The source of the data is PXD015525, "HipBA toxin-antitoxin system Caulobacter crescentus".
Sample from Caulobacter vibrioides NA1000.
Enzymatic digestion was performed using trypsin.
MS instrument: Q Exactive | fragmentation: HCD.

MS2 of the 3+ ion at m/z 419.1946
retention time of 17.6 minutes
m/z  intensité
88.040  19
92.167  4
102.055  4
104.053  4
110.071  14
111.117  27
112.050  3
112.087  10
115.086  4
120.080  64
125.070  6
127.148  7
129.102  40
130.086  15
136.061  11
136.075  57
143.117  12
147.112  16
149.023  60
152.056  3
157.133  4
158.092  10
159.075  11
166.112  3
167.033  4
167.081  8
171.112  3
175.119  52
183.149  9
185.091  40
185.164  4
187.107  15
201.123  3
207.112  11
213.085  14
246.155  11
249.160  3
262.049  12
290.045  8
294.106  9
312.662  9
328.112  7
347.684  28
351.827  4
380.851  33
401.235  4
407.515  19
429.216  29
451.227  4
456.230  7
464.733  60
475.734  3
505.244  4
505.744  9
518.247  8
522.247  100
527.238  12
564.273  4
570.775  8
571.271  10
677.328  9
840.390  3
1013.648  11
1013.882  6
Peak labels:
m/z 175.119: y1 +R
m/z 451.227: y3 +FE
m/z 347.684: y5++ +SR
m/z 429.216: y6++ +Y
m/z 464.733: y7++ +A
m/z 522.247: y8++ +D
m/z 570.775: y9++ +P
m/z 380.851: y9+++
m/z 213.085: b2 +DP
m/z 328.112: b3 +D
m/z 158.092: y1-NH3
m/z 677.328: y5-NH3
m/z 840.390: y6-NH3
m/z 88.040: a1
m/z 185.091: a2
m/z 102.055: immonium E
m/z 112.087: immonium R-NH3
m/z 120.080: immonium F
m/z 136.075: immonium Y
Sequence: DPDAYSRFER
Estimated confidence: very strong, 99%
Other candidates: none in contention
Modifications: none
Formula: C54H78N16O19
Share of listed intensity explained: 55%
Cleavages seen: 7 of 9
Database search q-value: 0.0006
Source protein: ferredoxin--NADP(+) reductase (CCNA_03314, A0A0H3CCT2)
Location: 180-189
Taxon: Caulobacter vibrioides
Measured neutral mass: 1254.562 Da
Order not fixed by the main ion series: S6-R7, F8-E9